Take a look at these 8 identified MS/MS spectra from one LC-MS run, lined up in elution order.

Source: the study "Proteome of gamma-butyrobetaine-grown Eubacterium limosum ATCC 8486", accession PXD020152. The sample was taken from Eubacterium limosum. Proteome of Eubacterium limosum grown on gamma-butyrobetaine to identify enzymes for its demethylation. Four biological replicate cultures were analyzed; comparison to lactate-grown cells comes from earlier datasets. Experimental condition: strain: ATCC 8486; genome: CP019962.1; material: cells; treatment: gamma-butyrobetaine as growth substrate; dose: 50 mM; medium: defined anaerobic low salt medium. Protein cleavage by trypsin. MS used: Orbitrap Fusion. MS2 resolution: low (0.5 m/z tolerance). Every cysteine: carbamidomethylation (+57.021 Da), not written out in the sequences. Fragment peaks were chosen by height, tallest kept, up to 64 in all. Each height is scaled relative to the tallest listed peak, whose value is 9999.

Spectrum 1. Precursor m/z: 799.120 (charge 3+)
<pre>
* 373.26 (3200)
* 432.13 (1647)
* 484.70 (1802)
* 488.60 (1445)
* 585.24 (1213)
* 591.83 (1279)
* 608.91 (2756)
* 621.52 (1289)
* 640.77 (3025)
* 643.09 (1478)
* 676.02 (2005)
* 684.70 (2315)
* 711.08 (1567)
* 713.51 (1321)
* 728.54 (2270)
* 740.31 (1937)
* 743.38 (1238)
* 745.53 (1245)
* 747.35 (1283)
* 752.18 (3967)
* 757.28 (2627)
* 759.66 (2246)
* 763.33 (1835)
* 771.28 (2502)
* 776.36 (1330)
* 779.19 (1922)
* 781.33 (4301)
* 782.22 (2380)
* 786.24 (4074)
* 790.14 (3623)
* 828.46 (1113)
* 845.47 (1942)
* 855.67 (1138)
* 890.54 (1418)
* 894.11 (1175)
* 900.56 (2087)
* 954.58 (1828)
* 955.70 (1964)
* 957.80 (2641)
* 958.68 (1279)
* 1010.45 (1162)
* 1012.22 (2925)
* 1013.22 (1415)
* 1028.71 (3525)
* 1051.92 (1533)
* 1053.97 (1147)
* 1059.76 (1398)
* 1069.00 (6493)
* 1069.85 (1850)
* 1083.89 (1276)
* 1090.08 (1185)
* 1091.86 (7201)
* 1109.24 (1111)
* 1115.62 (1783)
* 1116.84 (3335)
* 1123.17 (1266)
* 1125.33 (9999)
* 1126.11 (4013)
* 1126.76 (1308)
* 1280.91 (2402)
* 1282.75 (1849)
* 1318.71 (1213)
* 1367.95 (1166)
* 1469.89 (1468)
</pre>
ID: NVTALNLEVVQVSAEDNILLIK
Confidence: strong, 90%
Competing matches: none
Explained intensity: 42%
Bonds covered: 12 of 21
Protein: Large ribosomal subunit protein uL3 (rplC, A0AAC9QT12)
Protein's organism: Eubacterium limosum
Observed mass: 2394.338 Da
Annotation:
| m/z | ion |
|---|---|
| 1125.33 | b21++ |
| 1091.86 | y20++ |
| 1069.00 | b20++ |
| 1028.71 | y9+ |
| 373.26 | y3+ |
| 640.77 | b12++ |
| 1012.22 | b19++ |
| 957.80 | y8+ |
| 771.28 | y14++ |
| 1280.91 | b12+ |
| 684.70 | b13++ |
| 955.70 | b18++ |
| 954.58 | b9+ |
| 1115.62 | y10+ |
| 711.08 | b14-H2O++ |
| 1059.76 | b20-H2O++ |
| 713.51 | y6+ |
| 958.68 | y8+ iso1 |
| 1367.95 | b13+ |
| 855.67 | b8+ |
| 828.46 | y7+ |

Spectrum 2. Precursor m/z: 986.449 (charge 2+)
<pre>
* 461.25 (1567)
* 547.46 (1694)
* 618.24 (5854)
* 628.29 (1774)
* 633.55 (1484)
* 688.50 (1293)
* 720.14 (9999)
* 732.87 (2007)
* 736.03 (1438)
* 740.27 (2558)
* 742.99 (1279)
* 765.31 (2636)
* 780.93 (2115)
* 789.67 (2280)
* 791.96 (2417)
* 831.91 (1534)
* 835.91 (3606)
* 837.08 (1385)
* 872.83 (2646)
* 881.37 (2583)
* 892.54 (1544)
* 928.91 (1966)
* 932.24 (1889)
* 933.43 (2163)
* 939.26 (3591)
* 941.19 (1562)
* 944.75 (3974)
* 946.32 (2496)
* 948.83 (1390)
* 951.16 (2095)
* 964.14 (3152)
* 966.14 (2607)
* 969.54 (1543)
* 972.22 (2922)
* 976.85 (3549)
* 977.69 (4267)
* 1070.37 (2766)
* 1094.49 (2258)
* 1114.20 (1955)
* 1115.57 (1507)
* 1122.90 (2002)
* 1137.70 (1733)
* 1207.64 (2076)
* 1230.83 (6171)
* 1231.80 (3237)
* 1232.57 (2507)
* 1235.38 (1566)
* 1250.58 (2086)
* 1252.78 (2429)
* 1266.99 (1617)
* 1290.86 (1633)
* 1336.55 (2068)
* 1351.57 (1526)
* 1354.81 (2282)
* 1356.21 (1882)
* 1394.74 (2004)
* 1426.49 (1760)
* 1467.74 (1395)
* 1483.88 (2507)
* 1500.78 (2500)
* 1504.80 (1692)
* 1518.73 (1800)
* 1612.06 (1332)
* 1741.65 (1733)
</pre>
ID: GGGAFVCGESTALM(ox)ASVEGR
Confidence: strong, 90%
Competing matches: none
Explained intensity: 21%
Bonds covered: 7 of 19
Observed mass: 1970.883 Da
Annotation:
| m/z | ion |
|---|---|
| 618.24 | y6+ |
| 977.69 | precursor-H2O++ |
| 765.31 | y7+ |
| 1483.88 | y14+ |
| 791.96 | y15++ |
| 1354.81 | b14+ |
| 1094.49 | b12+ |
| 1207.64 | b13+ |
| 1336.55 | b14-H2O+ |
| 1137.70 | y11+ |
| 547.46 | y5+ |
| 461.25 | a6+ |
| 688.50 | b8-H2O+ |

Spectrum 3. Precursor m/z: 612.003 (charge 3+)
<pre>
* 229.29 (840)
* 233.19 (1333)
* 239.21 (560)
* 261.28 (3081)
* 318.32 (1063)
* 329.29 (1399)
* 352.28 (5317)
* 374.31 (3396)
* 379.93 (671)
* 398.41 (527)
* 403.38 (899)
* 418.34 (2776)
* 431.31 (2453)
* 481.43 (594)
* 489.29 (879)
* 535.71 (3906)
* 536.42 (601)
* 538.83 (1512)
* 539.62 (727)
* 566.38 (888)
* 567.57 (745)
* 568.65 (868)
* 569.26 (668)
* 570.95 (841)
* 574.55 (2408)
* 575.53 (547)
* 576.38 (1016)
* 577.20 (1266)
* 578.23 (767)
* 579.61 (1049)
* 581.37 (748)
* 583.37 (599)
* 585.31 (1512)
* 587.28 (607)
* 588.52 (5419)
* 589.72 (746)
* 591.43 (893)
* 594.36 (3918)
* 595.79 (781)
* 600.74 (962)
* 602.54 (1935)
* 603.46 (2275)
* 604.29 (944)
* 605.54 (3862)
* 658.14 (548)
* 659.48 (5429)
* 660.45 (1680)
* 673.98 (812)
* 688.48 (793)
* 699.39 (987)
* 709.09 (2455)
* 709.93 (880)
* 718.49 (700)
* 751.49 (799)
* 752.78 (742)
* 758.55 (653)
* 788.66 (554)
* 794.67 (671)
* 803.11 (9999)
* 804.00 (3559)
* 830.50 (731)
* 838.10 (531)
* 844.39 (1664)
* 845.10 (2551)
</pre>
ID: DKEGGLVVDYVGIASALK
Confidence: very strong, 99%
Competing matches: none
Explained intensity: 26%
Bonds covered: 7 of 17
Protein: Type I restriction enzyme endonuclease subunit (B2M23_14885, A0AAC9QW72)
Protein's organism: Eubacterium limosum
Observed mass: 1832.987 Da
Annotation:
| m/z | ion |
|---|---|
| 659.48 | y7+ |
| 588.52 | b11++ |
| 418.34 | y4+ |
| 709.09 | b14++ |
| 602.54 | y6+ |
| 660.45 | y7+ iso1 |
| 844.39 | b17++ |
| 538.83 | b10++ |
| 699.39 | b7+ |
| 489.29 | y5+ |
| 568.65 | y11++ |
| 379.93 | y8++ |
| 758.55 | y8+ |
| 583.37 | b6-NH3+ |

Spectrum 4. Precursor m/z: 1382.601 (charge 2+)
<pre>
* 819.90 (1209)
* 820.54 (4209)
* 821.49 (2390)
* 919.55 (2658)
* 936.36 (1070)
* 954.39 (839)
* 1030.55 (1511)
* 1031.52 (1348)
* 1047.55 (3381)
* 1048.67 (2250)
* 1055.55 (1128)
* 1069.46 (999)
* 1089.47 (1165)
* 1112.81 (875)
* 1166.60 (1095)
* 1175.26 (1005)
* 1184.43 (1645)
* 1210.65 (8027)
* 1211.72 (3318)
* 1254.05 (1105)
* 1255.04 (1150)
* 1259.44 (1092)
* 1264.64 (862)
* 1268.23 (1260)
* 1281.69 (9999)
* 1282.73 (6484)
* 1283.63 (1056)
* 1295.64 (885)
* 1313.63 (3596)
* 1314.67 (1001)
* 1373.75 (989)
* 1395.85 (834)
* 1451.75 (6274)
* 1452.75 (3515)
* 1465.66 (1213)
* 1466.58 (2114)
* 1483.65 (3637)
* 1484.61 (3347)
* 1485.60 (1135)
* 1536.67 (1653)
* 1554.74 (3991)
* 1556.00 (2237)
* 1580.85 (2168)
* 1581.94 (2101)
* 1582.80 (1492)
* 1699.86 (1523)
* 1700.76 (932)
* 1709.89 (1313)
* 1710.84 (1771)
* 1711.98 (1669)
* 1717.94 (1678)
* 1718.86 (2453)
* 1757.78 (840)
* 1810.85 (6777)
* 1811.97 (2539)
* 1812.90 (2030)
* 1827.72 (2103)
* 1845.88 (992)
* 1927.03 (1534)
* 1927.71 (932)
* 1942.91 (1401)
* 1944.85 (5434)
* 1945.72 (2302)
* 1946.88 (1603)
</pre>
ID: SDVDGYDAMTEEGIAYQVGNMEEIK
Confidence: strong, 90%
Competing matches: none
Explained intensity: 72%
Bonds covered: 9 of 24
Observed mass: 2763.187 Da
Annotation:
| m/z | ion |
|---|---|
| 1281.69 | y11+ |
| 1210.65 | y10+ |
| 1810.85 | y16+ |
| 1282.73 | y11+ iso1 |
| 1451.75 | y13+ |
| 1944.85 | b18+ |
| 820.54 | y7+ |
| 1554.74 | b15+ |
| 1483.65 | b14+ |
| 1313.63 | b12+ |
| 1452.75 | y13+ iso1 |
| 1047.55 | y9+ |
| 1484.61 | b14+ iso1 |
| 1211.72 | y10+ iso1 |
| 919.55 | y8+ |
| 1811.97 | y16+ iso1 |
| 821.49 | y7+ iso1 |
| 1945.72 | b18+ iso1 |
| 1048.67 | y9+ iso1 |
| 1580.85 | y14+ |
| 1827.72 | b17-H2O+ |
| 1581.94 | y14+ iso1 |
| 1536.67 | b15-H2O+ |
| 1184.43 | b11+ |
| 1030.55 | y9-NH3+ |
| 1709.89 | y15+ |
| 1465.66 | b14-H2O+ |
| 1055.55 | b10+ |
| 936.36 | b9-H2O+ |
| 1314.67 | b12+ iso1 |
| 1845.88 | b17+ |
| 1373.75 | precursor-H2O++ |
| 1264.64 | y11-NH3+ |
| 954.39 | b9+ |

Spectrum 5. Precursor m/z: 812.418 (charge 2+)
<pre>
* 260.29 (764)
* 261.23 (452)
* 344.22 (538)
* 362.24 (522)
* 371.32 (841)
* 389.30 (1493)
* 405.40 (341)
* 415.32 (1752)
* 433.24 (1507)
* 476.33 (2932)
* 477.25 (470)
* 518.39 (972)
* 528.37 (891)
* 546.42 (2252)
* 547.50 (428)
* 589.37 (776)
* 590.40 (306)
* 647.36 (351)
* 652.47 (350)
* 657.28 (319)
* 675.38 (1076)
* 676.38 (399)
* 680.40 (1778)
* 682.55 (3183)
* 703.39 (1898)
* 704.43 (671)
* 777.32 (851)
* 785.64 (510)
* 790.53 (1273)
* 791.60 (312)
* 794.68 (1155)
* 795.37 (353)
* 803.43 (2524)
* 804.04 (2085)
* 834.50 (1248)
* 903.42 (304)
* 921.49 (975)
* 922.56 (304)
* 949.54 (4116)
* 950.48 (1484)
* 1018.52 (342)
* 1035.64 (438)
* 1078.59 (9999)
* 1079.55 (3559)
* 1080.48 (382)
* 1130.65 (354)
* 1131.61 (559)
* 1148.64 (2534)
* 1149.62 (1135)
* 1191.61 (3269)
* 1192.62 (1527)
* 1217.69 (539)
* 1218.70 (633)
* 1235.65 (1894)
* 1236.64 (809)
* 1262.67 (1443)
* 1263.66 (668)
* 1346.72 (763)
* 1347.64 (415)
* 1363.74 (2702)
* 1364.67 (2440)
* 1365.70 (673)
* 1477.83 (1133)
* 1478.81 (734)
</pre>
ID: FITAIEDMNLSELK
Confidence: very strong, 99%
Competing matches: none
Explained intensity: 86%
Bonds covered: 12 of 13
Observed mass: 1622.821 Da
Annotation:
| m/z | ion |
|---|---|
| 1078.59 | y9+ |
| 949.54 | y8+ |
| 1079.55 | y9+ iso1 |
| 1191.61 | y10+ |
| 682.55 | y12++ |
| 476.33 | y4+ |
| 1363.74 | y12+ |
| 1148.64 | b10+ |
| 803.43 | precursor-H2O++ |
| 546.42 | b5+ |
| 703.39 | y6+ |
| 1235.65 | b11+ |
| 415.32 | b4-H2O+ |
| 1192.62 | y10+ iso1 |
| 433.24 | b4+ |
| 389.30 | y3+ |
| 950.48 | y8+ iso1 |
| 1262.67 | y11+ |
| 790.53 | b7+ |
| 834.50 | y7+ |
| 1149.62 | b10+ iso1 |
| 1477.83 | b13+ |
| 675.38 | b6+ |
| 921.49 | b8+ |
| 518.39 | a5+ |
| 528.37 | b5-H2O+ |
| 371.32 | y3-H2O+ |
| 1236.64 | b11+ iso1 |
| 589.37 | y5+ |
| 260.29 | y2+ |
| 1478.81 | b13+ iso1 |
| 704.43 | y6+ iso1 |
| 1263.66 | y11+ iso1 |
| 1218.70 | b11-NH3+ |
| 1131.61 | b10-NH3+ |
| 1217.69 | b11-H2O+ |
| 344.22 | b3-H2O+ |
| 362.24 | b3+ |
| 477.25 | y4+ iso1 |
| 261.23 | b2+ |
| 1035.64 | b9+ |
| 547.50 | b5+ iso1 |
| 676.38 | b6+ iso1 |
| 1130.65 | b10-H2O+ |
| 647.36 | a6+ |
| 1018.52 | b9-NH3+ |
| 405.40 | a4+ |
| 657.28 | b6-H2O+ |
| 791.60 | b7+ iso1 |
| 590.40 | y5+ iso1 |
| 903.42 | b8-H2O+ |
| 922.56 | b8+ iso1 |

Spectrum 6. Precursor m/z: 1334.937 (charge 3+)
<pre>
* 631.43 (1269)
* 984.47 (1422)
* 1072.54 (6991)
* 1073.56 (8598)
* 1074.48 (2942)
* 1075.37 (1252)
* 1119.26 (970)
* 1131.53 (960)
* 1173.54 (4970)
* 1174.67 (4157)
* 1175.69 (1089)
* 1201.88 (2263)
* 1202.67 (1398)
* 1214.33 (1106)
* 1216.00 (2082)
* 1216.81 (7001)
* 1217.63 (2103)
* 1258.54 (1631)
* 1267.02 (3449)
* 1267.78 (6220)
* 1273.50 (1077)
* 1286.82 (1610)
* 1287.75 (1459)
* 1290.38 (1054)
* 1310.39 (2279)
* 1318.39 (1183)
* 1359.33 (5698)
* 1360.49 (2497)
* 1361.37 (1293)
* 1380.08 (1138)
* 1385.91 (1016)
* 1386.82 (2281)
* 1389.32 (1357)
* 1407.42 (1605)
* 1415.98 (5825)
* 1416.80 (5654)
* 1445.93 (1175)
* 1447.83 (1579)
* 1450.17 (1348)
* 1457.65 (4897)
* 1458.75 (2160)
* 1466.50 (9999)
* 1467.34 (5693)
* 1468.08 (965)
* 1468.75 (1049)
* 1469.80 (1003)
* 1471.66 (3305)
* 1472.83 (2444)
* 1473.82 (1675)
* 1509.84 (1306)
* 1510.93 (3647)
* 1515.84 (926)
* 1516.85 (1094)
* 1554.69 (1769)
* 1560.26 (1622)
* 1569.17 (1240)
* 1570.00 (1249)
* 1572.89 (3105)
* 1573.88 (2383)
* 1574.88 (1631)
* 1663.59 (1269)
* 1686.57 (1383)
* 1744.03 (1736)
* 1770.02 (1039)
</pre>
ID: HCGNIFGVVEDSGVTPVCCGDPMEVLTPNTVDAAQEK
Confidence: strong, 90%
Competing matches: none
Explained intensity: 44%
Bonds covered: 9 of 36
Observed mass: 4001.789 Da
Annotation:
| m/z | ion |
|---|---|
| 1466.50 | b27++ |
| 1073.56 | b20++ |
| 1072.54 | y10+ |
| 1415.98 | b26++ |
| 1359.33 | b25++ |
| 1173.54 | y11+ |
| 1174.67 | y11+ iso1 |
| 1267.02 | y23++ |
| 1471.66 | b14+ |
| 1572.89 | b15+ |
| 1472.83 | b14+ iso1 |
| 1573.88 | b15+ iso1 |
| 1216.00 | y22++ |
| 1554.69 | b15-H2O+ |
| 1286.82 | y12+ |
| 1287.75 | y12+ iso1 |
| 984.47 | b9+ |
| 1445.93 | y27++ |
| 1385.91 | y13+ |

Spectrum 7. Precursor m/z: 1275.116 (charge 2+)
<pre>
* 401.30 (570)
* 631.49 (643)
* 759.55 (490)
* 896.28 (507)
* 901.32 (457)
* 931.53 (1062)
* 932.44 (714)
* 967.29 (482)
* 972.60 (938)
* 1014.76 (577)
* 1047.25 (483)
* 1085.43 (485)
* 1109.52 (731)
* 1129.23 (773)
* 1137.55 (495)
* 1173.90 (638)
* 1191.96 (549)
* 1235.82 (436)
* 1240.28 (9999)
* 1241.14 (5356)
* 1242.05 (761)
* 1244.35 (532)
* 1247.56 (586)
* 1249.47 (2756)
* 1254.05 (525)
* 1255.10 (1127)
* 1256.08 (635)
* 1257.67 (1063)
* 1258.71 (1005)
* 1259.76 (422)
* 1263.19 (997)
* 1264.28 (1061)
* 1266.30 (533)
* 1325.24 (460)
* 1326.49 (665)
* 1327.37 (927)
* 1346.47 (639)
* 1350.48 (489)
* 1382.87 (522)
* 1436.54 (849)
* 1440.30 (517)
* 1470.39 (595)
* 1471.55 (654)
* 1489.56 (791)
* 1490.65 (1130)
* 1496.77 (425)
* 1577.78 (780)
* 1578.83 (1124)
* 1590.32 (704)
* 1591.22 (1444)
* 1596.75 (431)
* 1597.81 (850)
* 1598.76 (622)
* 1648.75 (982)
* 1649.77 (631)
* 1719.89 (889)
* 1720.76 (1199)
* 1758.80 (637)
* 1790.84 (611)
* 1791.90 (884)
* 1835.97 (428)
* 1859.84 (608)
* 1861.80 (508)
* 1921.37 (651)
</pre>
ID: REDWGTGENAFSNIAAAAALLDEK
Confidence: very strong, 99%
Competing matches: none
Explained intensity: 16%
Bonds covered: 8 of 23
Observed mass: 2548.217 Da
Annotation:
| m/z | ion |
|---|---|
| 931.53 | b8+ |
| 1648.75 | b15+ |
| 972.60 | y10+ |
| 1719.89 | b16+ |
| 1436.54 | a13+ |
| 1577.78 | b14+ |
| 932.44 | b8+ iso1 |
| 1649.77 | b15+ iso1 |
| 1790.84 | b17+ |
| 401.30 | b3+ |
| 1266.30 | precursor-H2O++ |
| 1861.80 | b18+ |
| 759.55 | y7+ |
| 1350.48 | b12+ |

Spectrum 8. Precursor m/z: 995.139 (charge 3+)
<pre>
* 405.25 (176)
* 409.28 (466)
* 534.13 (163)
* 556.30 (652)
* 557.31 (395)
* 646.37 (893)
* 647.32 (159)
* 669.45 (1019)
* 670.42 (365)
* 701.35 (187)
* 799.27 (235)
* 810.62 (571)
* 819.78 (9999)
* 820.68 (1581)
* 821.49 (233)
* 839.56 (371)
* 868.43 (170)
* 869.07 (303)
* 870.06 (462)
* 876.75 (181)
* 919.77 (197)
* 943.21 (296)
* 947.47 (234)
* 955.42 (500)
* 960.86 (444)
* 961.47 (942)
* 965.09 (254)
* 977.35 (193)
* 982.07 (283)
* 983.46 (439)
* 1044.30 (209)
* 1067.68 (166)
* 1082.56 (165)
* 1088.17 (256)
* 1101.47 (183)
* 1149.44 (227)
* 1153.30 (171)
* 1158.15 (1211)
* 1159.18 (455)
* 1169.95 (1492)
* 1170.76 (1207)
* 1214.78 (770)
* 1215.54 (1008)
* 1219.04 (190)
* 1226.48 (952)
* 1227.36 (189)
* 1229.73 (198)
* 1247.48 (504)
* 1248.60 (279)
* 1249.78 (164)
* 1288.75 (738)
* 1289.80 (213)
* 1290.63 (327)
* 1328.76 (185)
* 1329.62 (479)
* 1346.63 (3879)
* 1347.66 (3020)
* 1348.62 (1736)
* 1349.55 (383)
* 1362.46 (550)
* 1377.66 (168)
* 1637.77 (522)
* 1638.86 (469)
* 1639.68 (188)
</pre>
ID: QYLQLPMEDEVPNDDELDGILFFSR
Confidence: strong, 90%
Competing matches: none
Explained intensity: 56%
Bonds covered: 9 of 24
Observed mass: 2982.395 Da
Annotation:
| m/z | ion |
|---|---|
| 819.78 | y14++ |
| 1346.63 | b11+ or y23++ |
| 1169.95 | y20++ |
| 1158.15 | b20++ |
| 669.45 | y5+ |
| 1226.48 | y21++ |
| 646.37 | b5+ |
| 1214.78 | b21++ |
| 556.30 | y4+ |
| 1637.77 | y14+ |
| 1247.48 | b10+ |
| 1329.62 | b11-NH3+ |
| 1638.86 | y14+ iso1 |
| 409.28 | y3+ |
| 839.56 | y7+ |
| 670.42 | y5+ iso1 |
| 869.07 | y15++ |
| 982.07 | y17-H2O++ |
| 1248.60 | b10+ iso1 |
| 405.25 | b3+ |
| 647.32 | b5+ iso1 |